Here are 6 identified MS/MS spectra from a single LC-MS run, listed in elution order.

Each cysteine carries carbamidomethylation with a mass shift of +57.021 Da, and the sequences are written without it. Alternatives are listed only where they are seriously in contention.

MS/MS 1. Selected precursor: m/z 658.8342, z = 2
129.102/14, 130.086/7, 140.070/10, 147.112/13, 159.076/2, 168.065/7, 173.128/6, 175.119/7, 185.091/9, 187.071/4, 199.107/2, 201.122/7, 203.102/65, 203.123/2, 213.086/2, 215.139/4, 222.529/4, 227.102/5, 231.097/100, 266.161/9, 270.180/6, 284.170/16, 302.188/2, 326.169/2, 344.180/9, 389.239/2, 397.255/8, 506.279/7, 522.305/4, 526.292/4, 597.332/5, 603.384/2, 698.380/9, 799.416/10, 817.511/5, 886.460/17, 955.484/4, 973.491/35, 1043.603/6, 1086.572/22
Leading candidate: TELSSTTAELHK
Confidence in the match: 0.99
Other contenders: none found
Intensity explained: 78% | From protein: Kinesin-like protein KIF20A (Kif20a, P97329) | Taxon: Mus musculus
Peak assignments: y1 (147.11); y2 (284.17); y3 (397.26); y4 (526.29); y5 (597.33); y6 (698.38); y8 (886.46); y9 (973.49); y10 (1086.57); b2 (231.10); b3 (344.18); y1-H2O (129.10); y1-NH3 (130.09); y2-H2O (266.16); y9-H2O (955.48); b2-H2O (213.09); b3-H2O (326.17); a2 (203.10); int. LS-CO (173.13); int. LS (201.12)

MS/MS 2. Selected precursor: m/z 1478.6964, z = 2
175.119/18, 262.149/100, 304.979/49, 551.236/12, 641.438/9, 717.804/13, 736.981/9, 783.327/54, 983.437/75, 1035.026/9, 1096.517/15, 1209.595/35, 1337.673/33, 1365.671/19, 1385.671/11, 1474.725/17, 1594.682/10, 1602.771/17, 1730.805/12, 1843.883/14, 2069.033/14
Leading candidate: LTEDEEGNPQLQQHQLITVTMSSDSR
Confidence in the match: 0.90
Other contenders: none found
Intensity explained: 78% | From protein: Pyruvate dehydrogenase protein X component, mitochondrial (Pdhx, Q8BKZ9) | Taxon: Mus musculus
Peak assignments: y1 (175.12); y2 (262.15); y5 (551.24); y7 (783.33); y9 (983.44); y10 (1096.52); y11 (1209.60); y12 (1337.67); y13 (1474.73); y14 (1602.77); y15 (1730.81); y18 (2069.03); y18²⁺ (1035.03); b16-NH3 (1843.88)

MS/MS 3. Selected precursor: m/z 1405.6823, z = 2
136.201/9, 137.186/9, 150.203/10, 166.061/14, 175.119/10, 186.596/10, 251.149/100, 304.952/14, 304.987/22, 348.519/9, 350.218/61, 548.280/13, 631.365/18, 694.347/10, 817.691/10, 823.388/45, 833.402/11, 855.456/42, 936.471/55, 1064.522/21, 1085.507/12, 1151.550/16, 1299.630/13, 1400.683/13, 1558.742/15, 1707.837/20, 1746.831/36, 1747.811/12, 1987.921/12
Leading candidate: IHVSEQELQSTSATTIDDSHLEELK
Confidence in the match: 0.99
Other contenders: none found
Intensity explained: 76% | From protein: Ubiquitin-like modifier-activating enzyme 1 Y (Uba1y, P31254) | Taxon: Mus musculus
Peak assignments: y5 (631.37); y7 (855.46); y9 (1085.51); y11 (1299.63); y12 (1400.68); y14 (1558.74); y16 (1746.83); b2 (251.15); b3 (350.22); b6 (694.35); b7 (823.39); b8 (936.47); b9 (1064.52); b10 (1151.55); b5-H2O (548.28); b16-H2O (1707.84)

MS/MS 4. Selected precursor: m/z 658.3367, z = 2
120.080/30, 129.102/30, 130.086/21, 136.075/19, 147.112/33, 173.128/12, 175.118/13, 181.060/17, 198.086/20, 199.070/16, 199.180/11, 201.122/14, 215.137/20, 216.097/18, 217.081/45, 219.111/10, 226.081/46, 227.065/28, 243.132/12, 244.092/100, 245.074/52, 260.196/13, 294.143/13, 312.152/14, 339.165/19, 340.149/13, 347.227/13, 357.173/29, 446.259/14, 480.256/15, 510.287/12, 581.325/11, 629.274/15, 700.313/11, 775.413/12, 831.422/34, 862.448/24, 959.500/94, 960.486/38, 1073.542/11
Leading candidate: QDIPSSLEDALK
Confidence in the match: 0.99
Other contenders: none found
Intensity explained: 70% | From protein: Kinetochore-associated protein 1 (Kntc1, Q8C3Y4) | Taxon: Mus musculus
Peak assignments: y1 (147.11); y2 (260.20); y4 (446.26); y7 (775.41); y8 (862.45); y9 (959.50); y9²⁺ (480.26); b2 (244.09); b3 (357.17); y1-H2O (129.10); y1-NH3 (130.09); b2-H2O (226.08); b2-NH3 (227.07); b3-H2O (339.17); b3-NH3 (340.15); a2 (216.10); int. SL-CO (173.13); int. SL (201.12); int. LE-CO (215.14); int. ED-CO (217.08); int. LE (243.13); int. ED (245.07); int. PSSLED (629.27)

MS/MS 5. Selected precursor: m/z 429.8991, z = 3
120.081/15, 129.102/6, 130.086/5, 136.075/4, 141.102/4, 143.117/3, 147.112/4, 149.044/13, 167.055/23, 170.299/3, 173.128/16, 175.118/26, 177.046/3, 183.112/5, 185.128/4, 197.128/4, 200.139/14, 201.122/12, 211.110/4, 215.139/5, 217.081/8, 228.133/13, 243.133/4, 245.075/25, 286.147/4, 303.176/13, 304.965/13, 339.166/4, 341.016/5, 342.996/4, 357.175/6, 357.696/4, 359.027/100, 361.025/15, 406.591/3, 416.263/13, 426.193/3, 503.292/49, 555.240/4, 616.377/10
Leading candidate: NLESEVLSLQR
Confidence in the match: 0.99
Other contenders: none found
Intensity explained: 35% | From protein: Chromosome-associated kinesin KIF4 (Kif4, P33174) | Taxon: Mus musculus
Peak assignments: y1 (175.12); y2 (303.18); y3 (416.26); y4 (503.29); y5 (616.38); b2 (228.13); b3 (357.18); y2-NH3 (286.15); b2-NH3 (211.11); b3-H2O (339.17); b4-H2O (426.19); b5-H2O (555.24); a2 (200.14)

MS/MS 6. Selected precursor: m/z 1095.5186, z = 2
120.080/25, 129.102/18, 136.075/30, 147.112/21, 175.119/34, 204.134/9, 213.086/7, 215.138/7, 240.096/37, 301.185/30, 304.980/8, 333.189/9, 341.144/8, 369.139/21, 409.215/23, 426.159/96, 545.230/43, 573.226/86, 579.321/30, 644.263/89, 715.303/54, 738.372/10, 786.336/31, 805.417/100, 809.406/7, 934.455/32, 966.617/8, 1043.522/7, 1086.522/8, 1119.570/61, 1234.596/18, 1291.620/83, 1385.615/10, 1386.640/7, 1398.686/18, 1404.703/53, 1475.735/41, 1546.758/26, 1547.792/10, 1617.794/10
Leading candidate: (-17.03)-QQEGFAAALGDGKEPEGIFSR
Confidence in the match: 0.99
Other contenders: none found
Intensity explained: 82% | From protein: Large ribosomal subunit protein bL20m (Mrpl20, Q9CQL4) | Taxon: Mus musculus
Peak assignments: y1 (175.12); y3 (409.22); y5 (579.32); y7 (805.42); y8 (934.46); y10 (1119.57); y11 (1234.60); y12 (1291.62); y13 (1404.70); y14 (1475.74); y14²⁺ (738.37); y16²⁺ (809.41); b2 (240.10); b3 (369.14); b4 (426.16); b5 (573.23); b6 (644.26); b7 (715.30); b8 (786.34); b14 (1385.62); a3 (341.14); a5 (545.23); precursor-H2O²⁺ (1086.52); imm. F (120.08)

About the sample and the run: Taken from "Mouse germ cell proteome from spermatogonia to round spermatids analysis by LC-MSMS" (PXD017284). The sample was sourced from Mus musculus. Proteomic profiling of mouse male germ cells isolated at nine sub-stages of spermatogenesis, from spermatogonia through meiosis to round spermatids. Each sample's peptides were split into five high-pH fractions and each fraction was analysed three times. Conditions of this sample: material: male germ cells; fraction: fraction 1. Digestion enzyme: trypsin. The spectra come from Q Exactive HF, and fragmentation was by HCD.